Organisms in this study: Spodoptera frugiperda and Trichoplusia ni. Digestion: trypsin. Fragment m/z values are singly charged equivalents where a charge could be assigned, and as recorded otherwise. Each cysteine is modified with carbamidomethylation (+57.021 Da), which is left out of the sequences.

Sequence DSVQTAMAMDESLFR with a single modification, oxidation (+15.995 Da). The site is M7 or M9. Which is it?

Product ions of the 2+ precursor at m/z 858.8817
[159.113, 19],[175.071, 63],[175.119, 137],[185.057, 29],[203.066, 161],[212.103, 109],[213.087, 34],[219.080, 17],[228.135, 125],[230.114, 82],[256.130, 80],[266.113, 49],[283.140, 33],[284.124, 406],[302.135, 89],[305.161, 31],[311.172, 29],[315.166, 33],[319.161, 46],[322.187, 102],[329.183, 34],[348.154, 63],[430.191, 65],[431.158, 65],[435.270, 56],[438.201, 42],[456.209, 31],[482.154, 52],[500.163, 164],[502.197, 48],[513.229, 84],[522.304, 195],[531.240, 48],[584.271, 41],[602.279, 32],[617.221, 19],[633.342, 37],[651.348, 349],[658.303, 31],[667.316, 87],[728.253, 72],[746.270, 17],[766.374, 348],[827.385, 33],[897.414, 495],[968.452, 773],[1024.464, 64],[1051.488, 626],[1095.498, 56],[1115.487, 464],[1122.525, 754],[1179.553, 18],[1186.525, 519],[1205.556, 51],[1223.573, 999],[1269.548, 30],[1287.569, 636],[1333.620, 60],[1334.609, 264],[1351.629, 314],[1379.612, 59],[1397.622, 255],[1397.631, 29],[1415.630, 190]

The assignment to M7 agrees with y7 at 897.414 and y8 at 968.452, while the assignment to M9 does not. The peptide is DSVQTAM(+15.99)AMDESLFR; the site is M7.

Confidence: 99%
Fragment annotation:
175.071 a2
175.119 y1
185.057 b2-H2O
203.066 b2
212.103 internal QT-H2O
219.080 internal AM(+15.99)
228.135 internal VQ
230.114 internal QT
284.124 b3-H2O
302.135 b3
305.161 y2-NH3
311.172 internal VQT-H2O
315.166 internal SVQ
322.187 y2
329.183 internal VQT
430.191 b4
435.270 y3
513.229 b5-H2O
522.304 y4
531.240 b5
584.271 b6-H2O
602.279 b6
633.342 y5-H2O
651.348 y5
766.374 y6
897.414 y7
968.452 y8
1051.488 y9-CH4SO
1115.487 y9
1122.525 y10-CH4SO
1186.525 y10
1223.573 y11-CH4SO
1287.569 y11
1351.629 y12-CH4SO
1397.622 y12-H2O
1415.630 y12